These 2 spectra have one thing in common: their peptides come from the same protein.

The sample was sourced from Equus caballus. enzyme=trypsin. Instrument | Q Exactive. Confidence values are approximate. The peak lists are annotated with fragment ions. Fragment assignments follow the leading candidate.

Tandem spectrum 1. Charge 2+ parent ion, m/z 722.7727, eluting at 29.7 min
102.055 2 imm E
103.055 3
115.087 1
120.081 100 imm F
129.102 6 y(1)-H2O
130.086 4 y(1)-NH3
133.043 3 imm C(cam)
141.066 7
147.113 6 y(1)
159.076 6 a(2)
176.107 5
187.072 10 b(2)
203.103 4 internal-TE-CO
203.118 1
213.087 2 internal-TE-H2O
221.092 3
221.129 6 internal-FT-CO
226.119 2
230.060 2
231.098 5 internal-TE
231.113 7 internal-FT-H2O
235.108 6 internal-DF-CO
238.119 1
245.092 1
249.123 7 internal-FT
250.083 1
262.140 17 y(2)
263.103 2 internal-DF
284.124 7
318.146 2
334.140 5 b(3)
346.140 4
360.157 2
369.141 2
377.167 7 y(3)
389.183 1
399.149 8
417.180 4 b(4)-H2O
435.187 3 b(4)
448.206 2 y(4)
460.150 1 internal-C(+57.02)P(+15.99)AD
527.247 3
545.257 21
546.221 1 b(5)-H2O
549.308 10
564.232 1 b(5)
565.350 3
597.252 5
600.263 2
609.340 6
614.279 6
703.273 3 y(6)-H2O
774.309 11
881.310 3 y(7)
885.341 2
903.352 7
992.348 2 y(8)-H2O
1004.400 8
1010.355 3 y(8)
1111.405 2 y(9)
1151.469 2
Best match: ADFTEC(+57.02)C(+57.02)P(+15.99)ADDK, probability 90%

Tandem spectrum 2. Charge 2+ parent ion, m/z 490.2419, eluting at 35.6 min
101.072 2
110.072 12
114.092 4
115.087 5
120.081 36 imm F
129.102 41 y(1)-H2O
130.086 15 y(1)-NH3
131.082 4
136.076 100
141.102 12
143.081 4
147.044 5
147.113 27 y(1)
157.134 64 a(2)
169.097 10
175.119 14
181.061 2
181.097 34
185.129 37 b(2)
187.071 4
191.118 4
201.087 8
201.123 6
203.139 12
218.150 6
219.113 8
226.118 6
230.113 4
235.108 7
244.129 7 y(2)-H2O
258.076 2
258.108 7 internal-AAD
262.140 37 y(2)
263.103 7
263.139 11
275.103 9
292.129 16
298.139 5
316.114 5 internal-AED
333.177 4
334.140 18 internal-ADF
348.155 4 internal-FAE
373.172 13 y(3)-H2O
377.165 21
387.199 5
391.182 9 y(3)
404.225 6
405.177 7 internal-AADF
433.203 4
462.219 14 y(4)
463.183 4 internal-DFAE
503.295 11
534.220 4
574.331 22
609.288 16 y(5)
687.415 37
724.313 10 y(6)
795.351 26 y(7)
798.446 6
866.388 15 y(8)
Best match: LAADFAEDK, probability 99%

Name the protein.
Albumin (ALB, P35747).

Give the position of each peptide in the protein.
ADFTECCPADDK (186-197), LAADFAEDK (328-336).

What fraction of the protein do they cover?
Out of 607 residues, 21; that is 3%.